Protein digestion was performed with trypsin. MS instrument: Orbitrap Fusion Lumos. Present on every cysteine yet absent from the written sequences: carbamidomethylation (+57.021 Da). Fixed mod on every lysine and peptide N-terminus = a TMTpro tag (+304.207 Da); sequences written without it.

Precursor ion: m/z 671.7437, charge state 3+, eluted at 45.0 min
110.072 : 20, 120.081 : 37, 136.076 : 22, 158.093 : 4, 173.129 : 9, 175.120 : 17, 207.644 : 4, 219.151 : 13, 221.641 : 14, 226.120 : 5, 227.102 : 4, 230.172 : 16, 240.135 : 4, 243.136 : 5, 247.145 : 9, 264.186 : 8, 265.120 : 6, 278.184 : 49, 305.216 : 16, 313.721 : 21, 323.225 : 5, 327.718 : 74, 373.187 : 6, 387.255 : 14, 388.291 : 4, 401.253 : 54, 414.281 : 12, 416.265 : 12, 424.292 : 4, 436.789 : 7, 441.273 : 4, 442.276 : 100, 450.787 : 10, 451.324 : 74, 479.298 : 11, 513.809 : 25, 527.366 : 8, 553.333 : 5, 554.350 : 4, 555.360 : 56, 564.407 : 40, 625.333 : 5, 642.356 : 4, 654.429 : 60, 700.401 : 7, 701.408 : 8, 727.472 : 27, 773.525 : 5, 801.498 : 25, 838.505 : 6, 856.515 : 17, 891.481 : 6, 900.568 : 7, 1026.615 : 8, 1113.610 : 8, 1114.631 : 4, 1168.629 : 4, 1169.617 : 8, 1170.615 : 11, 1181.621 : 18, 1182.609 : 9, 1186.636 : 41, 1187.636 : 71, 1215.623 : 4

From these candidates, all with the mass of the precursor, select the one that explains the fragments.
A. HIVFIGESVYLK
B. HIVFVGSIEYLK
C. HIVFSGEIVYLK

The answer is B, HIVFVGSIEYLK. The b and y ions that match come to 11 for A, 15 for B and 11 for C.

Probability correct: 0.99
Marked peaks: 442.276 is b1; 327.718 is b3++; 451.324 is y1; 654.429 is b3; 555.360 is b2; 401.253 is b4++; 278.184 is b2++; 564.407 is y2; 120.081 is F immonium; 727.472 is y3; 513.809 is b7-H2O++; 801.498 is b4; 136.076 is Y immonium; 110.072 is H immonium; 856.515 is y4; 305.216 is cleaved tag; 221.641 is b1++; 219.151 is int(VF-CO); 414.281 is a1; 479.298 is b6++; 450.787 is b5++; 247.145 is int(VF); 1026.615 is b7-H2O; 527.366 is a2; 900.568 is b5; 838.505 is y4-H2O; 243.136 is int(IE)